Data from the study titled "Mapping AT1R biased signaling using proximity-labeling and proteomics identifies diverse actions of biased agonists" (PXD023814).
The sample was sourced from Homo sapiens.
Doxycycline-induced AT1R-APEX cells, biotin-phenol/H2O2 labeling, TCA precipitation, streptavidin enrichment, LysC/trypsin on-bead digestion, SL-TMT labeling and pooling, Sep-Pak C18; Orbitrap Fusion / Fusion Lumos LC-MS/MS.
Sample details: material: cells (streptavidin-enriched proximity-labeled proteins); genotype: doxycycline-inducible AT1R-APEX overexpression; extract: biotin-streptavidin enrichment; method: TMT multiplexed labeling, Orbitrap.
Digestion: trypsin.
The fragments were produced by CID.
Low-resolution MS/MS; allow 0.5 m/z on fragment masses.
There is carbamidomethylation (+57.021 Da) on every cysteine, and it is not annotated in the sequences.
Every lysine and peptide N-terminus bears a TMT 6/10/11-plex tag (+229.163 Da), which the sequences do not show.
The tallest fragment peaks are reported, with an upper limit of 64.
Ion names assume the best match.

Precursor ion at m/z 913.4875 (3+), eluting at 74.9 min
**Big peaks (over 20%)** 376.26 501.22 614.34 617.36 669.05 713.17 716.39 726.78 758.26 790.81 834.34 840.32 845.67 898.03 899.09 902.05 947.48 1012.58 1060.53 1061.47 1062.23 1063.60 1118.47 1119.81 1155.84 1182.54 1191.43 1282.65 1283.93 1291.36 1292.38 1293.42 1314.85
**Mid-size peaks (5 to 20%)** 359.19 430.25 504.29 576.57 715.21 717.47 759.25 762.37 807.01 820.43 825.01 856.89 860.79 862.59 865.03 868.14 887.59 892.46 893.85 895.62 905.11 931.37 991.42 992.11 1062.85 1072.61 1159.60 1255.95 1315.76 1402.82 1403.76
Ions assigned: b1 at 359.19, y1 at 376.26, b2 at 430.25, b3 at 501.22, y2 at 504.29, b4 at 614.34, y3 at 617.36, y9^2 at 669.05, b5 at 715.21, y4 at 716.39, y4 iso1 at 717.47, y10^2 at 726.78, b13^2 at 758.26, y11^2 at 762.37, y12^2 at 790.81, b14-18^2 at 825.01, b14^2 at 834.34, y13^2 at 840.32, y5 at 845.67, y14-18^2 at 895.62, b15^2 at 898.03, b7 at 931.37, b16^2 at 947.48, y16^2 at 1012.58, b8 at 1060.53, b18^2 at 1061.47, y17^2 at 1062.85, y7 at 1072.61, b19^2 at 1118.47, y18^2 at 1119.81, b9 at 1159.60, b20^2 at 1182.54, b12 at 1402.82, b12 iso1 at 1403.76
Best hit: EAALTSEEVGADLEQVEVLQK with a sodium ion in place of a proton (+21.982 Da); the site is not settled, probability 90%
Protein: Spectrin alpha chain, non-erythrocytic 1 (SPTAN1, Q13813)
Protein positions: 1111-1131
Species: Homo sapiens
Observed mass: 2737.441 Da